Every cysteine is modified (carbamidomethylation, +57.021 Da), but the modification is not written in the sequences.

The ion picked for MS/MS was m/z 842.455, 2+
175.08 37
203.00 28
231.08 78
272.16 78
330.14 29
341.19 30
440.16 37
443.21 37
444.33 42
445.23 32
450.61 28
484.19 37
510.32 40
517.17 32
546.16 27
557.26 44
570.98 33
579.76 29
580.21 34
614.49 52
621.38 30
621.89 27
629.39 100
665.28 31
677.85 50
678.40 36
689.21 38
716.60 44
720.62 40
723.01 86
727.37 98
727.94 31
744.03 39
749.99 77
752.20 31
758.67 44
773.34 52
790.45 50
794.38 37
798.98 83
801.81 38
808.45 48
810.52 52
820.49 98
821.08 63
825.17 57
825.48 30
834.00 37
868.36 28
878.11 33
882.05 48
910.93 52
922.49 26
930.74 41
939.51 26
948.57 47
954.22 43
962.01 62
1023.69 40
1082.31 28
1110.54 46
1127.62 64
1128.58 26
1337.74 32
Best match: TEVNLSTESPVVRPR 99%
Chemical formula: C71H122N22O25 | Theoretical neutral mass: 1682.8951 Da | Intensity explained: 24% | Backbone bonds with an ion: 8 of 14 | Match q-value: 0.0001 | Precursor neutral mass: 1682.895 Da | Order not shown by the fragments: T1-E2, S6-T7, S9-R13
Interpreted peaks: 175.08 [y(1)], 203.00 [a(2)], 231.08 [b(2)], 272.16 [y(2)], 330.14 [b(3)], 444.33 [b(4)], 557.26 [b(5)], 677.85 [y(12)^2], 727.37 [y(13)^2 or b(7)-H2O], 810.52 [y(7)], 922.49 [y(8)-NH3], 939.51 [y(8)], 1127.62 [y(10)], 1128.58 [y(10) isotope]

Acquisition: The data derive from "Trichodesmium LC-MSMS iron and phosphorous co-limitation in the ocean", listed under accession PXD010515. Material from Trichodesmium erythraeum IMS101 was analysed. Sample conditions: strain: IMS101. The proteins had been digested by trypsin. Instrument | Orbitrap Fusion. Low-resolution MS/MS; allow 0.5 m/z on fragment masses.